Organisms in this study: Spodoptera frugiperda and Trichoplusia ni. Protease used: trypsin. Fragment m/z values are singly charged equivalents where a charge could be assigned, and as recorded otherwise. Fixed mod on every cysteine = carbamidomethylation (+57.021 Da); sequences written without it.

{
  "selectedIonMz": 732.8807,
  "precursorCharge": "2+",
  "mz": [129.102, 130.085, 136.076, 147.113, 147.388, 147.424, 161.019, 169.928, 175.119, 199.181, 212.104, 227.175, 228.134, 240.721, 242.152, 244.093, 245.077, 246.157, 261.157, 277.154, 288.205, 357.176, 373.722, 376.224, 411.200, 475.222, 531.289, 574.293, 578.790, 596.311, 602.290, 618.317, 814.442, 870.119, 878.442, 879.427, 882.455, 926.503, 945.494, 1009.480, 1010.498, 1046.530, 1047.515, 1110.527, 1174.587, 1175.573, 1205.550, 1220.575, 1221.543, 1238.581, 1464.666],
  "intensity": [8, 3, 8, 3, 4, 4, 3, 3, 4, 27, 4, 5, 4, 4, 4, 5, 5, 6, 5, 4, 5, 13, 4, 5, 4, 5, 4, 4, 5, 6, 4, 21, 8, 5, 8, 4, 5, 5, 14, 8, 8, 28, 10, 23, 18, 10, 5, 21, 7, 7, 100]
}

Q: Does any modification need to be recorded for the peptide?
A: Yes, it bears oxidation on M6.

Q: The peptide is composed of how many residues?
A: Residue count: 12.

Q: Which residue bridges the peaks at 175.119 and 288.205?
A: That is a gap of 113.086, so it matches leucine or isoleucine (L/I) (residue mass 113.084).

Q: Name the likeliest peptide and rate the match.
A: LIQTMM[+15.9949]LSNELR (prob. 0.95)

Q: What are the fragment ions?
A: 175.119 y1, 199.181 a2, 227.175 b2, 288.205 y2, 357.176 internal NEL, 531.289 y4, 618.317 y5, 814.442 y7-CH4SO, 878.442 y7, 1009.480 y8, 1046.530 y9-CH4SO, 1110.527 y9, 1174.587 y10-CH4SO, 1220.575 y10-H2O, 1238.581 y10

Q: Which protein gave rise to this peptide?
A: poly(A)-specific ribonuclease (LOC118269600, A0A9R0EKS2, Spodoptera frugiperda), residues 368 to 379; it is shared, with other genes numbering 2.

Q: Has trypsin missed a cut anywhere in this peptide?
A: None.